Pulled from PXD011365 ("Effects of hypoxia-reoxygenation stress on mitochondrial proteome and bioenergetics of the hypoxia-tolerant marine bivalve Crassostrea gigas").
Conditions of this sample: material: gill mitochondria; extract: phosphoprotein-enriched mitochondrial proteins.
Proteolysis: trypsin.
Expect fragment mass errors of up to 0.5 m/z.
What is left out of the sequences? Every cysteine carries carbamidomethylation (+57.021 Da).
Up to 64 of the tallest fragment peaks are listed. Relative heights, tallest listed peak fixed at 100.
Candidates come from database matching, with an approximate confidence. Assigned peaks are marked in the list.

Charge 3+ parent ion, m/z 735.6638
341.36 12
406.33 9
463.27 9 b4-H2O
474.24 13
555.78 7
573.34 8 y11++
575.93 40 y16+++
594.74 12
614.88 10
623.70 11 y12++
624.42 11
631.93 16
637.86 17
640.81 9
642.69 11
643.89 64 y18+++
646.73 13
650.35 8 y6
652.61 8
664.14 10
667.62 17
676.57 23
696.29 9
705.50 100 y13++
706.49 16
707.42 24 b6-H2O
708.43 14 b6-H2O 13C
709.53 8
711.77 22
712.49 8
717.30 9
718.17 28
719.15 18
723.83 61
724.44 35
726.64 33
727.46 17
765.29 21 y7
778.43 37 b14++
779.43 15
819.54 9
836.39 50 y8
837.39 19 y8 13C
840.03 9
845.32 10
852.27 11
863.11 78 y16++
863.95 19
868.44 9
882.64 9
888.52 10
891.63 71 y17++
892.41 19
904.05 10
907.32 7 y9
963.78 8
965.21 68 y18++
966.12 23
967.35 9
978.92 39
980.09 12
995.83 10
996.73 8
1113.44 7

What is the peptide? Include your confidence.
EFFGPFAYTHTAADTDGTEK - 0.99

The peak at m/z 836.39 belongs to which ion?
The ion y8 gives the peak at m/z 836.39; it corresponds to the last 8 residues (ADTDGTEK), charge 1+.

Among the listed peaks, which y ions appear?
y6, y7, y8, y9, y11, y12, y13, y16, y17 and y18.

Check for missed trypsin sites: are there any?
It has none.

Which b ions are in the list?
b14.